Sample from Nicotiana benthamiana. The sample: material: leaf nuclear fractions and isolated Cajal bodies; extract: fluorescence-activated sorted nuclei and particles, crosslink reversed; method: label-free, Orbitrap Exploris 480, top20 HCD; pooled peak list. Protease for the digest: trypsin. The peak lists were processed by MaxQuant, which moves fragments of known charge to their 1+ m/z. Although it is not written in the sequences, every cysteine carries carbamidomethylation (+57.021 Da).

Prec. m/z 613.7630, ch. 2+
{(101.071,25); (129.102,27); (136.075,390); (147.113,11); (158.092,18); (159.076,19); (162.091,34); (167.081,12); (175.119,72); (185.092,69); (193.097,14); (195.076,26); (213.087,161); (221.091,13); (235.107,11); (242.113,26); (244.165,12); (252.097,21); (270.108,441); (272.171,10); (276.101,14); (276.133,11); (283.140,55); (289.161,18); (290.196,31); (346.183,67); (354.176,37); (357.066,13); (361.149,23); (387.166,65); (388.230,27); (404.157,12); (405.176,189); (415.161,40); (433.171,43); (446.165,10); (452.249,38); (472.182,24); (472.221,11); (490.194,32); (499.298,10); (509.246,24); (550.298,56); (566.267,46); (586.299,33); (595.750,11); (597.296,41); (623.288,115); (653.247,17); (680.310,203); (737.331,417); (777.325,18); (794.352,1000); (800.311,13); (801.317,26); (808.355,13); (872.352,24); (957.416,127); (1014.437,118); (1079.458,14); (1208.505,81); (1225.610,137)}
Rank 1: [Delta:H(2)C(2)]-EGGYGGGGGYGGGR (80%) or another sequence or form (20%)
Annotated peaks:
136.075	Imm-Y
158.092	y1-NH3+
175.119	y1+
185.092	a2+
193.097	int GY-CO
195.076	b2-H2O+
213.087	b2+
221.091	int GY
242.113	a3+
252.097	b3-H2O+
270.108	b3+
289.161	y3+
346.183	y4+
405.176	a4+
415.161	b4-H2O+
433.171	b4+
472.182	b5-H2O+
490.194	b5+
509.246	y5+
566.267	y6+
623.288	y7+
680.310	y8+
737.331	y9+
777.325	y10-NH3+
794.352	y10+
957.416	y11+
1014.437	y12+